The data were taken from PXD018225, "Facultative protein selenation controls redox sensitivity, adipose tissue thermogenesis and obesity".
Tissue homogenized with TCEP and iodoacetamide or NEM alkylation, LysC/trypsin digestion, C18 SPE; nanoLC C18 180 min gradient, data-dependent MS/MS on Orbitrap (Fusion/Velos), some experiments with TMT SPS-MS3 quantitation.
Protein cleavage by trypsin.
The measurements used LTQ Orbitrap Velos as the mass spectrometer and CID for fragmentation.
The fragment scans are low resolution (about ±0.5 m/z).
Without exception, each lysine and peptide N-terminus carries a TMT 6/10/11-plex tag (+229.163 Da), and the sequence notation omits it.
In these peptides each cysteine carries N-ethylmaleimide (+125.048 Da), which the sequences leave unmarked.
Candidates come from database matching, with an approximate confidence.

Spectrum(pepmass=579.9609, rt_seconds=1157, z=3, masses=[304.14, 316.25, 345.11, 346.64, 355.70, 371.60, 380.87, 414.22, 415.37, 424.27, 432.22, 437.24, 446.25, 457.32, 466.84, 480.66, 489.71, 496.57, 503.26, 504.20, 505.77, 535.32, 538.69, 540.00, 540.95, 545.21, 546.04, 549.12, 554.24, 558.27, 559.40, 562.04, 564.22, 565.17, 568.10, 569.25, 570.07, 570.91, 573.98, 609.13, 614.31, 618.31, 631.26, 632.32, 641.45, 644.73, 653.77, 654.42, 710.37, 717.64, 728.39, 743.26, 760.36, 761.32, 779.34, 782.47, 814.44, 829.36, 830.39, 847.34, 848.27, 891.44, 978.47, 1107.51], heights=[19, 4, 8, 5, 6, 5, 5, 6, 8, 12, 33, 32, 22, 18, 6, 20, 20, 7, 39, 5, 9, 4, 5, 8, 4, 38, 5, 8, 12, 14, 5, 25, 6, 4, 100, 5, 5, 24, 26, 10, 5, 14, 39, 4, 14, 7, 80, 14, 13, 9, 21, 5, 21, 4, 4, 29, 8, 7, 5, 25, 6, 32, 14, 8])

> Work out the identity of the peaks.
{"304.14": "y2 +ER", "432.22": "y3 +Q", "503.26": "y4 +A", "631.26": "y5 +Q", "760.36": "y6 +E", "380.87": "y6++", "847.34": "y7 +S", "424.27": "y7++", "505.77": "y8++ +Y", "457.32": "b2 +NL", "728.39": "b5 +PSS", "891.44": "b6 +Y", "446.25": "b6++", "978.47": "b7 +S", "489.71": "b7++", "1107.51": "b8 +E", "618.31": "b9++ +Q", "653.77": "b10++ +A", "782.47": "b12++ +QE", "414.22": "y3-H2O", "614.31": "y5-NH3", "829.36": "y7-H2O", "415.37": "y7-H2O++", "710.37": "b5-H2O", "437.24": "b6-H2O++", "480.66": "b7-H2O++", "545.21": "b8-H2O++", "554.24": "b3 or b8++", "641.45": "y11++ or b4", "573.98": "p-H2O+++", "504.20": "y4 13C", "761.32": "y6 13C", "848.27": "y7 13C"}

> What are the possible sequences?
- NLPSSYSEQAQER | secure